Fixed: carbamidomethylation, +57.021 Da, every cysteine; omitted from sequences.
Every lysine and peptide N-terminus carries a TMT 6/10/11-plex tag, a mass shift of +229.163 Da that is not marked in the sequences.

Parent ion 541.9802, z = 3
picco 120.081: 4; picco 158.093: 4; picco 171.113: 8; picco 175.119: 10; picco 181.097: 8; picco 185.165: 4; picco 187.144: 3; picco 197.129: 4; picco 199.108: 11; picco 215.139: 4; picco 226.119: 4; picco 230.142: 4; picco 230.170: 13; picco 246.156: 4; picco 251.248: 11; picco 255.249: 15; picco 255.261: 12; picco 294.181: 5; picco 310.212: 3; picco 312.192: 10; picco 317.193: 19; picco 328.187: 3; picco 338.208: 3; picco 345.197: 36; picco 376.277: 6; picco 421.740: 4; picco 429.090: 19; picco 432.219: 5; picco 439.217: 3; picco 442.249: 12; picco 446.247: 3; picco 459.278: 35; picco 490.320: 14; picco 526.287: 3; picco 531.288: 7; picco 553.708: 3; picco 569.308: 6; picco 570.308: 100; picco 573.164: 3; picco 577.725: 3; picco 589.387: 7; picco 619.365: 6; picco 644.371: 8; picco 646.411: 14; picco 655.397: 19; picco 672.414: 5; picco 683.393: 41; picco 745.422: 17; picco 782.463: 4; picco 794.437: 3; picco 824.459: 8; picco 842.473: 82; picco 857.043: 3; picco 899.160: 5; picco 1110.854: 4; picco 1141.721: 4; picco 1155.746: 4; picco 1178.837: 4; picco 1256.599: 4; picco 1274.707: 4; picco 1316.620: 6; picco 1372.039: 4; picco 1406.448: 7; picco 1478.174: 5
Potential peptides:
1. DPQLVPTLVDAAR [0.99]
Formula: C69[13C]4H123N18[15N]O22 | Calculated mass: 1622.9195 Da | Explained intensity: 66% | Backbone bonds with an ion: 12 of 12 | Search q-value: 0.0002 | Residues the ladder does not order: none
Peak annotations:
y1-NH3 158.093
int PT-CO 171.113
y1 175.119
int PT-H2O 181.097
int TL-CO 187.144
int VP 197.129
int PT 199.108
int TL 215.139
int PQ 226.119
intact tag 230.170
y2 246.156
int PTL-H2O 294.181
int LVP 310.212
int PTL 312.192
y3 317.193
int LVD 328.187
b1 345.197
y8(2+) 421.740
y4 432.219
b2 442.249
int PTLVD 526.287
y5 531.288
b3 570.308
y6 644.371
a4 655.397
b4 683.393
y7 745.422
b5 782.463
y8-H2O 824.459
y8 842.473

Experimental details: Material from Cyprinodon variegatus was analysed. Experimental condition: run type: fraction series; material: liver; sex: male; TMT mix: 5 ethinyl estradiol 100 ng/L pools and 5 solvent control (DMSO) pools; time: 7 days exposure. Enzyme used for proteolysis: trypsin. Spectrometer: LTQ Orbitrap Elite.